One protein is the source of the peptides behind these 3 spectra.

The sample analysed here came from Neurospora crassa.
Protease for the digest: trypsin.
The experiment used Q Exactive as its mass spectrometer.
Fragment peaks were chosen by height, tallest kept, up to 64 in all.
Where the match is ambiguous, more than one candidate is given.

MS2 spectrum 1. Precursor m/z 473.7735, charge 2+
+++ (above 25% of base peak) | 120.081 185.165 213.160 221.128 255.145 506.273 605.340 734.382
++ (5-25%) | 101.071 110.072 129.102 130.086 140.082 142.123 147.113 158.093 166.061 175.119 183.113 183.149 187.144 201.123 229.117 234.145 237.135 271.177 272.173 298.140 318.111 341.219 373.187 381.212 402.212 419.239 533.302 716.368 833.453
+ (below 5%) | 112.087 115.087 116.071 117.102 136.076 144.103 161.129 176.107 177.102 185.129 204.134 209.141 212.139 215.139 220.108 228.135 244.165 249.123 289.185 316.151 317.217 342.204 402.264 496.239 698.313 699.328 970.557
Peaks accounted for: 112.087: imm R-NH3, 120.081: imm F, 158.093: y1-NH3+, 175.119: y1+, 185.165: a2+, 201.123: internal VE-CO, 213.160: b2+, 229.117: internal VE, 255.145: y2-NH3+, 272.173: y2+, 298.140: internal EVS-H2O, 316.151: internal EVS, 342.204: b3+, 402.212: y3-NH3+, 419.239: y3+, 506.273: y4+, 605.340: y5+, 716.368: y6-H2O+, 734.382: y6+, 833.453: y7+
Top hit: IVEVSFPR (prob. 99%)

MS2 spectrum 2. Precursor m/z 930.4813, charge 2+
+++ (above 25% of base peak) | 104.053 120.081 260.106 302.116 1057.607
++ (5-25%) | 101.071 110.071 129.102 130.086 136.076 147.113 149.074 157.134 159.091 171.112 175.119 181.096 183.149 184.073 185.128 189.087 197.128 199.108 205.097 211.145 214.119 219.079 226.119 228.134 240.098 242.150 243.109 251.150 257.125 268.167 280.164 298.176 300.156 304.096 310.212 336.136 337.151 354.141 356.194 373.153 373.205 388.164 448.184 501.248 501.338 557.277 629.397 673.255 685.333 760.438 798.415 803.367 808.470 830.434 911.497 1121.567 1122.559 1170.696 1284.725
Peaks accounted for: 101.071: imm Q, 104.053: imm M, 129.102: y1-H2O+, 130.086: y1-NH3+, 147.113: y1+, 189.087: b2+, 280.164: internal PTV-H2O, 298.176: internal PTV, 302.116: b3-H2O+, 356.194: internal QNI, 388.164: internal MQQ, 448.184: b4+, 501.248: internal MQQL, 501.338: y4+, 557.277: internal PTVMQ, 629.397: y5+, 673.255: b6-NH3+, 685.333: internal PTVMQQ, 760.438: y6+, 803.367: b7+, 1057.607: y9+, 1170.696: y10+, 1284.725: y11+
Top hit: TSMQQNIPTVMQQLLK (prob. 90%)

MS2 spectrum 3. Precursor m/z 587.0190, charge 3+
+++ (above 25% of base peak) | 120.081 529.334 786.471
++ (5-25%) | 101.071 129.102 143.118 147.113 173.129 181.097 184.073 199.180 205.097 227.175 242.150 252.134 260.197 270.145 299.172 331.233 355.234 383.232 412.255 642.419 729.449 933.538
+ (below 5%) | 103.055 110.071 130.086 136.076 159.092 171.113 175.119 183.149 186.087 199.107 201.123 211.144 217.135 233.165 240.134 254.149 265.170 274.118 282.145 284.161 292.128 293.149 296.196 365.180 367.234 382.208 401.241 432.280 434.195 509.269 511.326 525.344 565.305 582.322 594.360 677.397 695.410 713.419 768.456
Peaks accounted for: 101.071: imm Q, 120.081: imm F, 129.102: y1-H2O+, 130.086: y1-NH3+, 143.118: internal GI-CO, 147.113: y1+, 171.113: internal GI, 173.129: internal SL-CO, 181.097: internal PT-H2O, 183.149: internal LP-CO, 186.087: internal QG, 199.107: internal PT, 199.180: a2+, 201.123: internal SL, 205.097: internal FG, 211.144: internal LP, 227.175: b2+, 242.150: internal LQ, 252.134: internal PTA-H2O, 260.197: y2+, 265.170: y5++, 270.145: internal PTA, 274.118: internal FGS-H2O, 292.128: internal FGS, 299.172: internal LQG, 331.233: y3+, 355.234: b3+, 412.255: b4+, 432.280: y4+, 511.326: y5-H2O+, 525.344: b5+, 529.334: y5+, 642.419: y6+, 695.410: b7-H2O+, 713.419: b7+, 729.449: y7+, 768.456: y8-H2O+, 786.471: y8+, 933.538: y9+
Top hit: LLQGITSLFGSLPTALK (prob. 99%)

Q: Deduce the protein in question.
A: Nonsense-mediated mRNA decay protein (NCU01939, Q7SDN4).

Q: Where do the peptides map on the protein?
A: IVEVSFPR (173-180), TSMQQNIPTVMQQLLK (544-559), LLQGITSLFGSLPTALK (882-898).

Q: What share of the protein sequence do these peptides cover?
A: 41 of the 1047 residues, or 4%.